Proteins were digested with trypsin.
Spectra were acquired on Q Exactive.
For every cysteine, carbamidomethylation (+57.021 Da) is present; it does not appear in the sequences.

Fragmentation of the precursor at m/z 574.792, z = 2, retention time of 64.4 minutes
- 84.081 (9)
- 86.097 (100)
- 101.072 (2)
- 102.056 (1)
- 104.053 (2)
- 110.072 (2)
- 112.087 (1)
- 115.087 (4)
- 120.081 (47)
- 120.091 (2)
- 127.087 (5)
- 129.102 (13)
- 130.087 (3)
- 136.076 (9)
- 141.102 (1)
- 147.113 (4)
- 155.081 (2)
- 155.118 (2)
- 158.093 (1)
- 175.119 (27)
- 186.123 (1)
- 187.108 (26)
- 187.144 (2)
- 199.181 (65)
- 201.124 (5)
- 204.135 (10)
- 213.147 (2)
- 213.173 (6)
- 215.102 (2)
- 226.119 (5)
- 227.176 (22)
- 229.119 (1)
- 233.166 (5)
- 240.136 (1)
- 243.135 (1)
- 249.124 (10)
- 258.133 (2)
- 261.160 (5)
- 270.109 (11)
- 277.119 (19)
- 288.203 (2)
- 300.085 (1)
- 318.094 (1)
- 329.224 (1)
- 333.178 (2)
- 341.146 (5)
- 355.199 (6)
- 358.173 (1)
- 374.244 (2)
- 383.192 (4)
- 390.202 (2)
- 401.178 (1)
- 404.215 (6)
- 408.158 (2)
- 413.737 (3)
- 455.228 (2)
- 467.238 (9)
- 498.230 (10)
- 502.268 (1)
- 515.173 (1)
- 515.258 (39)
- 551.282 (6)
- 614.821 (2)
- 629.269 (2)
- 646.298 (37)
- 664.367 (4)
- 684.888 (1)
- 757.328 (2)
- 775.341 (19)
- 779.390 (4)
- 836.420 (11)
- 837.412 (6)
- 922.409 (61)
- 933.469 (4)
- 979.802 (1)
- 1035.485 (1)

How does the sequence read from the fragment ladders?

The precursor's neutral mass is 1147.569 Da, given m/z 574.792 and charge 2+.

y series from the C-terminal end, starting value H2O + H+ (19.018):
y1 175.119: +156.101 = R
y? 515.258: +340.139 = residues left unassigned
y? 646.298: +131.040 = M
y? 775.341: +129.043 = E
y? 922.409: +147.068 = F
y? 1035.485: +113.076 = L/I
Whole peptide (MH+) minus the last y ion: 113.09 = L/I

With a proton (1.007) as the starting point, the b ladder from the N-terminus reads:
b2 227.176: +226.169 = a mass that would fit L/I + L/I
b3 374.244: +147.068 = F

Partial sequence: LLFEM(340.139 Da)R. L stands for leucine or isoleucine, which have the same mass.

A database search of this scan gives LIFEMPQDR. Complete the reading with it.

The gap of 340.139 is PQD, calculated 340.138.
The peptide's calculated mass is 1147.570 Da.

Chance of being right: 99%
Assignments: 86.097 (Imm-L/I), 101.072 (Imm-Q), 102.056 (Imm-E), 104.053 (Imm-M), 112.087 (Imm-R-NH3), 120.081 (Imm-F), 158.093 (y1-NH3), 175.119 (y1), 199.181 (a2), 226.119 (int(PQ)), 227.176 (b2), 233.166 (int(IF-CO)), 249.124 (y4-H2O++), 258.133 (y4++), 261.160 (int(IF)), 277.119 (int(FE)), 341.146 (int(PQD)), 374.244 (b3), 390.202 (int(IFE)), 401.178 (y3-NH3), 408.158 (int(FEM)), 498.230 (y4-NH3), 515.258 (y4), 629.269 (y5-NH3), 646.298 (y5), 757.328 (y6-H2O), 775.341 (y6), 922.409 (y7), 1035.485 (y8)
Probable second peptide in the scan: DVPGDIFAEGK (2+, m/z 574.29): 147.113 (y1), 204.135 (y2), 215.102 (b2), 333.178 (y3), 404.215 (y4), 551.282 (y5), 664.367 (y6), 779.390 (y7), 836.420 (y8), 933.469 (y9)